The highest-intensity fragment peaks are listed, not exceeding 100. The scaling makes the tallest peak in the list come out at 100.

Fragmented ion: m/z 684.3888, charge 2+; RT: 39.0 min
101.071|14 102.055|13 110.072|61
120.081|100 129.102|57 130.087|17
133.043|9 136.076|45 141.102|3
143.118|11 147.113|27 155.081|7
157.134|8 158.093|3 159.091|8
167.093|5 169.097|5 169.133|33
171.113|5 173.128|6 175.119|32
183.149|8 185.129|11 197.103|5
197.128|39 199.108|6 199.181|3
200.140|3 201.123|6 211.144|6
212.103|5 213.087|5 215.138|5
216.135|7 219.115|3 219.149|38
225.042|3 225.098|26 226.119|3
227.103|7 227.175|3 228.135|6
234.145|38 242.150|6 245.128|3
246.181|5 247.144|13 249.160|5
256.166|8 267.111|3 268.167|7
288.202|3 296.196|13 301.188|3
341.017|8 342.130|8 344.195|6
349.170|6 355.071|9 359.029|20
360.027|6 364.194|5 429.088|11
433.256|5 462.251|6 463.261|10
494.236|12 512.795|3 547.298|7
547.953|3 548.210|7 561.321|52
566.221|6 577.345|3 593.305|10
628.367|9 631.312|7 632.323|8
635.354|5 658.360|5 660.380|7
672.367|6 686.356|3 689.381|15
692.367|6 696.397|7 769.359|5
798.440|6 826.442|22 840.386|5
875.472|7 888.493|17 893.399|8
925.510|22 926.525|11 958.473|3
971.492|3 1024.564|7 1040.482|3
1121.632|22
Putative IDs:
#1 VFPVVHNLLDSK (0.99)
PTMs: none
Calculated mass: 1366.7609 Da
Precursor mass error: +1.6 ppm
Matched intensity: 55%
Explained peaks:
ion	m/z
immonium H	110.07
immonium F	120.08
y1-H2O	129.10
y1-NH3	130.09
y1	147.11
int. PV-CO	169.13
int. PV	197.13
int. LL-CO	199.18
int. NL-CO	200.14
y2-H2O	216.14
a2	219.15
int. LL	227.18
int. NL	228.14
y2	234.15
int. FP	245.13
b2	247.14
int. PVV	296.20
b3	344.20
y3	349.17
int. PVVH	433.26
y4	462.25
y8++	463.26
y9++	512.80
int. PVVHN	547.30
y10++	561.32
int. PVVHNL	660.38
y6-NH3	672.37
y6	689.38
y7	826.44
y8	925.51
y9	1024.56
y10	1121.63

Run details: This one is from Homo sapiens. Sample details: strain: HEK293T; material: cells; treatment: paclitaxel (mitotic arrest); time: mitosis; medium: DMEM with 10% fetal bovine serum; extract: anti-FLAG immunoprecipitation, in-gel digest. Enzyme: trypsin. Spectra were recorded on Q Exactive HF using HCD fragmentation.